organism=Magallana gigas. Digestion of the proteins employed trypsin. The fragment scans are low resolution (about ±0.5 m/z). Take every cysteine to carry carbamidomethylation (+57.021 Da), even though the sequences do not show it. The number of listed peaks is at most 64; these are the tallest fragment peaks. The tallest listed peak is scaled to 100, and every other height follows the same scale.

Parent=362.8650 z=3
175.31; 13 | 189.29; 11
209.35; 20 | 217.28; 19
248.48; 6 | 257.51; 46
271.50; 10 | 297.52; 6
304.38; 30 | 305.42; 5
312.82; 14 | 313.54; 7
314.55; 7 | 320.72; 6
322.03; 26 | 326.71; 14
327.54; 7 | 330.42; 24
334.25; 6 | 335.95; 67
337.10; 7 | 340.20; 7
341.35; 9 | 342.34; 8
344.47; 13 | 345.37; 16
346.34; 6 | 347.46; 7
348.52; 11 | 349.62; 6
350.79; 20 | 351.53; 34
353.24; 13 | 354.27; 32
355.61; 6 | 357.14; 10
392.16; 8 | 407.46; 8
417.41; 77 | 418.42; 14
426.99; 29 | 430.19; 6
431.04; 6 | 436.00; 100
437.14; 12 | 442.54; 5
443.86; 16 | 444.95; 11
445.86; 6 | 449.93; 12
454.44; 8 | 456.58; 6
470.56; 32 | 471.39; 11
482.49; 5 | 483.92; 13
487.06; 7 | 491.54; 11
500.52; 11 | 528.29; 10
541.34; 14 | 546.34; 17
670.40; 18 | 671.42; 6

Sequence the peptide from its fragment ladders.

Charge 3+ and m/z 362.8650 put the neutral mass of the precursor at 1085.573 Da.

Starting from water plus a proton (19.018), the y series reads from the C-terminus:
y1 175.31: +156.29 = R
y2 304.38: +129.07 = E
y3 417.41: +113.03 = L/I
y4 546.34: +128.93 = E
The gap from the last y ion to the whole peptide (MH+) is 540.24, which corresponds to an unresolved gap

b ladder from the N-terminus, baseline proton = 1.007:
b2 217.28: +216.27 = possibly D + T, or E + S (order not shown)
b3 345.37: +128.09 = K/Q
b4 442.54: +97.17 = P
b5 541.34: +98.80 = V
b6 670.40: +129.06 = E
Remainder from the last b ion to MH+ minus water: 398.17 = an unresolved gap

Together the steps give [gap 216.27](K/Q)PVELER, with each open stretch written as its mass. Each L may be isoleucine.

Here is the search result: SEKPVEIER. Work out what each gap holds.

216.27 = SE (calculated 216.075)
Peptide mass: 1085.572 Da (calculated).

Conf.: 99%
Ions assigned:
mz,ion
175.31,y1
189.29,a2
217.28,b2
271.50,b5²⁺
304.38,y2
335.95,b6²⁺
345.37,b3
357.14,parent-H2O³⁺
417.41,y3
418.42,y3+i
436.00,y7²⁺
442.54,b4
500.52,y8²⁺
541.34,b5
546.34,y4
670.40,b6
671.42,b6+i